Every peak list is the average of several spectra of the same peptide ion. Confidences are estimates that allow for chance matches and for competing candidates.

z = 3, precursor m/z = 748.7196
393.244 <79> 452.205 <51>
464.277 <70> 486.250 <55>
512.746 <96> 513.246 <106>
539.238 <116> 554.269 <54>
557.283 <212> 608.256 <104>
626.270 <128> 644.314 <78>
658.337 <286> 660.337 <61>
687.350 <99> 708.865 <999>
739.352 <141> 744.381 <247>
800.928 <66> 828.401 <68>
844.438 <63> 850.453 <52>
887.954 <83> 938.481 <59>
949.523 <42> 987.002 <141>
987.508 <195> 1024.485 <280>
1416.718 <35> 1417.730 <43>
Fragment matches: internal PPVV 393.244, b5-H2O 452.205, internal PTSSL 486.250, y9++ 512.746, y9++ isotope 513.246, b6-H2O 539.238, y5 554.269, internal PTSSLA 557.283, b7-H2O 626.270, y19+++ 658.337, y12++ 660.337, y20+++ 687.350, y13++ 708.865, b8-H2O 739.352, y14++ 744.381, y15++ 800.928, b9 828.401, y16++ 844.438, y17++ 887.954, y18++ 938.481, y19++ 987.002, y19++ isotope 987.508, y9 1024.485, y13 1416.718, y13 isotope 1417.730
Putative IDs:
* [Acetyl]-AASPTSSLAPPVVPMELHAGNR (prob. 0.90)
Modified residues: acetylation on the N-terminus
Molecular formula: C97H158N28O31S
Calculated monoisotopic mass: 2243.1369 Da
Matched intensity: 92%
Backbone bonds with an ion: 11 of 21
Order taken from the database: A1-A2, P11-V13, P14-L17, H18-R22

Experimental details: Taxon: Zea mays. The fragments were produced by CID.